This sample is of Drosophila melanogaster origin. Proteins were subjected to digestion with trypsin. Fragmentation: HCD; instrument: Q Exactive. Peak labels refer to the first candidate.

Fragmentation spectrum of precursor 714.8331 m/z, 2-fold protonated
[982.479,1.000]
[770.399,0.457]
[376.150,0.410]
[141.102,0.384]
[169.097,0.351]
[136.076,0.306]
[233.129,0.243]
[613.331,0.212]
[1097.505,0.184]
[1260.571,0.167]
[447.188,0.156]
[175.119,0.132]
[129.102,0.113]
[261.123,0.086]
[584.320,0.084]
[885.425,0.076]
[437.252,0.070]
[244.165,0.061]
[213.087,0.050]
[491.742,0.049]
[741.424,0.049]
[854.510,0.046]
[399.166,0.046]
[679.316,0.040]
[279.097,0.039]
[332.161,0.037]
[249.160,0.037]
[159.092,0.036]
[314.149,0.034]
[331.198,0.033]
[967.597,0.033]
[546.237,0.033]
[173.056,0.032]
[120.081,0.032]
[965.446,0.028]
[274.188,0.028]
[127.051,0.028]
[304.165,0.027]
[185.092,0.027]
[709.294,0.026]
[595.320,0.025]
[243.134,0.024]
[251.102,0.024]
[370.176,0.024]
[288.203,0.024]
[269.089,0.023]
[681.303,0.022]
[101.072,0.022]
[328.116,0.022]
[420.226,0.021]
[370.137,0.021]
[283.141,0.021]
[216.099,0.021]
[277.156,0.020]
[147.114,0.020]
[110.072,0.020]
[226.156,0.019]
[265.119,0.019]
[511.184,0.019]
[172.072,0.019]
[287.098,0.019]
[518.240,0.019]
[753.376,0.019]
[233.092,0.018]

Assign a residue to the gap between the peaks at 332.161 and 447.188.
The gap equals 115.027 and corresponds to aspartate (D), which has a residue mass of 115.027.

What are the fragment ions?
y1 = 175.119, y2 = 274.188, y3 = 437.252, y4 = 584.320, y5 = 770.399, y6 = 885.425, y7 = 982.479, y7++ = 491.742, y8 = 1097.505, y9 = 1260.571, y10++ = 679.316, b2 = 169.097, b3 = 332.161, b4 = 447.188, y3-NH3 = 420.226, y5-NH3 = 753.376, y7-NH3 = 965.446, b3-H2O = 314.149, a2 = 141.102, a3 = 304.165, int DP-CO = 185.092, int DP = 213.087, int PY-CO = 233.129, int YD-CO = 251.102, int PY = 261.123, int YD = 279.097, int DPD = 328.116, int PYD = 376.150, int PDW = 399.166, int PDWF = 546.237, int PDWFY = 709.294, imm F = 120.081, imm Y = 136.076, imm W = 159.092

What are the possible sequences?
APYDPDWFYVR (secure, 99%)

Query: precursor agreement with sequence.
From the calculated m/z, 714.8328, an error of +0.5 ppm follows.

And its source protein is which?
Small ribosomal subunit protein eS19A (RpS19a, P39018), residues 46 to 56.